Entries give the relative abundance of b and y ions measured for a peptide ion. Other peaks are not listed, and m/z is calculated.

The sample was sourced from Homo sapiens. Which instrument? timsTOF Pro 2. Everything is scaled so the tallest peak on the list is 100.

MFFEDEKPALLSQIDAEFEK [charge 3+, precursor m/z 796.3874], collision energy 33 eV
279.116 <40> = b2+
423.224 <36> = y3+
426.185 <9> = b3+
426.211 <76> = y7++
490.240 <19> = y8++
548.244 <25> = b9++
552.266 <43> = y4+
555.227 <28> = b4+
590.298 <49> = y10++
604.786 <45> = b10++
623.304 <39> = y5+
661.328 <22> = b11++
704.844 <24> = b12++
738.330 <100> = y6+
794.933 <52> = y14++
851.415 <43> = y7+
918.448 <40> = b16++
979.473 <39> = y8+
981.489 <21> = y17++
982.969 <34> = b17++
1055.023 <57> = y18++
1056.503 <10> = b18++
1066.505 <57> = y9+
1095.482 <28> = b9+
1179.589 <9> = y10+
1208.566 <27> = b10+
1321.650 <27> = b11+
1363.710 <9> = y12+
1408.682 <26> = b12+
1460.763 <39> = y13+
1649.824 <33> = b14+

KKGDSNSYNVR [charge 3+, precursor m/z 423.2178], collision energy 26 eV
314.219 <9> = b3+
388.230 <62> = y3+
551.294 <100> = y4+
638.326 <22> = y5+
717.353 <31> = b7+

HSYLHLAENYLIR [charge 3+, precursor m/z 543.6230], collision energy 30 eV
319.656 <69> = b5++
376.198 <79> = b6++
411.716 <67> = b7++
501.246 <64> = b4+
564.812 <100> = y9++
638.305 <49> = b5+
678.393 <83> = y5+
702.885 <44> = y11++
807.436 <26> = y6+
878.473 <66> = y7+
991.557 <91> = y8+
1128.616 <11> = y9+
1241.700 <26> = y10+

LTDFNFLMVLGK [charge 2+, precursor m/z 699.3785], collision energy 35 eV
317.218 <75> = y3+
330.166 <23> = b3+
416.287 <99> = y4+
477.234 <42> = b4+
547.327 <75> = y5+
591.277 <10> = b5+
660.411 <70> = y6+
738.346 <21> = b6+
807.480 <100> = y7+
921.523 <31> = y8+
982.470 <14> = b8+
1068.591 <69> = y9+
1183.618 <57> = y10+
1284.666 <43> = y11+

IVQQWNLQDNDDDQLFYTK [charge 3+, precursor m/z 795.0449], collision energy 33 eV
341.218 <96> = b3+
411.224 <86> = y3+
469.277 <70> = b4+
558.292 <34> = y4+
655.356 <31> = b5+
671.376 <16> = y5+
687.296 <21> = y11++
751.326 <81> = y12++
769.399 <93> = b6+
799.435 <67> = y6+
882.483 <74> = b7+
914.462 <60> = y7+
957.929 <70> = y15++
1010.542 <39> = b8+
1029.489 <20> = y8+
1144.516 <100> = y9+
1258.559 <40> = y10+
1373.586 <63> = y11+
1501.644 <64> = y12+

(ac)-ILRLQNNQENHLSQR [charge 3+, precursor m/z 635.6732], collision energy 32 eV
390.210 <55> = y3+
442.223 <63> = y7++
503.294 <100> = y4+
701.863 <92> = b11++
754.395 <40> = y6+
801.921 <11> = b13++
883.438 <13> = y7+

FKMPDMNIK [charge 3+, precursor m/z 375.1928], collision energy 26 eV
260.197 <75> = y2+
276.171 <57> = b2+
374.240 <77> = y3+
407.211 <18> = b3+
505.280 <100> = y4+
619.291 <62> = b5+
620.307 <80> = y5+
717.360 <16> = y6+

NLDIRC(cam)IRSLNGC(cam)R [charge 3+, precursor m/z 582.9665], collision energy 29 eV
343.161 <21> = b3+
646.327 <100> = y10++
702.869 <44> = y11++
706.330 <39> = y6+
760.383 <71> = y12++
816.925 <17> = y13++

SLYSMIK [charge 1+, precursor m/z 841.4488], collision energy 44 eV
260.197 <100> = y2+
364.187 <28> = b3+
391.237 <71> = y3+
451.219 <67> = b4+
478.269 <38> = y4+
582.259 <8> = b5+
641.333 <44> = y5+
695.343 <29> = b6+

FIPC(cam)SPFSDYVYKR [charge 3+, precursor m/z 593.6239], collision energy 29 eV
283.176 <48> = y4++
303.214 <27> = y2+
364.708 <26> = y5++
466.277 <48> = y3+
565.346 <61> = y4+
587.798 <100> = y9++
631.314 <48> = y10++
702.328 <52> = b6+
711.330 <50> = y11++
728.409 <60> = y5+
759.856 <49> = y12++
816.398 <35> = y13++
843.436 <34> = y6+
930.468 <24> = y7+
1077.536 <24> = y8+
1174.589 <59> = y9+
1261.621 <86> = y10+
1421.652 <12> = y11+